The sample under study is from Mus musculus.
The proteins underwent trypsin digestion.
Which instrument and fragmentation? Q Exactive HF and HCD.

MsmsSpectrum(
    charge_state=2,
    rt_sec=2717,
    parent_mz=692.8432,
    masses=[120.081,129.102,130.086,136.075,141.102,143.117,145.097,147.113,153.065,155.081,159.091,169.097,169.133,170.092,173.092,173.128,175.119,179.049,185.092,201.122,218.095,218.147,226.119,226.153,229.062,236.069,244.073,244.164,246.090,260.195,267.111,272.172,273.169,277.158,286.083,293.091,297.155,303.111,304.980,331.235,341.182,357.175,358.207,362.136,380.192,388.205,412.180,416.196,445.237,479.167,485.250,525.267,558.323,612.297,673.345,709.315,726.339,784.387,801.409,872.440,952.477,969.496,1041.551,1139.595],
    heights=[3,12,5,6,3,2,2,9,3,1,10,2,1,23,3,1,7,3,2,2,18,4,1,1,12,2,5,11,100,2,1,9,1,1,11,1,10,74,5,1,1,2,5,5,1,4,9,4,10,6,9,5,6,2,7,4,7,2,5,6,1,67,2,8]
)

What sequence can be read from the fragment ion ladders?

A neutral mass of 1383.672 Da follows from the precursor at m/z 692.8432 with charge 2+.

y series, read from the C-terminus, starting from water plus a proton (19.018):
y1 147.113: +128.095 = K
y2 244.164: +97.051 = P
y3 358.207: +114.043 = N
y4 445.237: +87.030 = S
y5 558.323: +113.086 = L/I
y6 673.345: +115.022 = D
y7 801.409: +128.064 = Q
y8 872.440: +71.031 = A
y9 969.496: +97.056 = P
y11 1139.595: +170.099 = tentatively A + V, or G + L/I, order unknown
Step from the final y ion to the whole peptide (MH+): 245.08 = tentatively M + N, order unknown

With a proton (1.007) as the starting point, the b ladder from the N-terminus reads:
b2 246.090: +245.083 = tentatively M + N, order unknown
b3 303.111: +57.021 = G
b4 416.196: +113.085 = L/I

Combined: <245.083>GLPAQDLSNPK. These steps give only the mass of each gap. Read L as L or I.

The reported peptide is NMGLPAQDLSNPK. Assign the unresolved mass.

NM weighs 245.083, for the gap of 245.083.
Its calculated mass is 1383.682 Da, and the precursor gives 1383.672.

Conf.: near certain
Ion assignments: 246.090 -> b2; 303.111 -> b3; 969.496 -> y9; 218.095 -> a2; 229.062 -> b2-NH3; 129.102 -> y1-H2O; 244.164 -> y2; 286.083 -> b3-NH3; 297.155 -> int. PAQ; 445.237 -> y4; 147.113 -> y1; 412.180 -> int. PAQD; 485.250 -> y9++; 1139.595 -> y11; 673.345 -> y6; 872.440 -> y8; 558.323 -> y5; 801.409 -> y7; 525.267 -> int. PAQDL; 130.086 -> y1-NH3; 358.207 -> y3; 416.196 -> b4; 141.102 -> int. PA-CO; 169.097 -> int. PA; 612.297 -> int. PAQDLS; 357.175 -> int. QDL; 201.122 -> int. LS; 784.387 -> y7-NH3; 952.477 -> y9-NH3; 226.153 -> y2-H2O; 341.182 -> y3-NH3; 173.128 -> int. LS-CO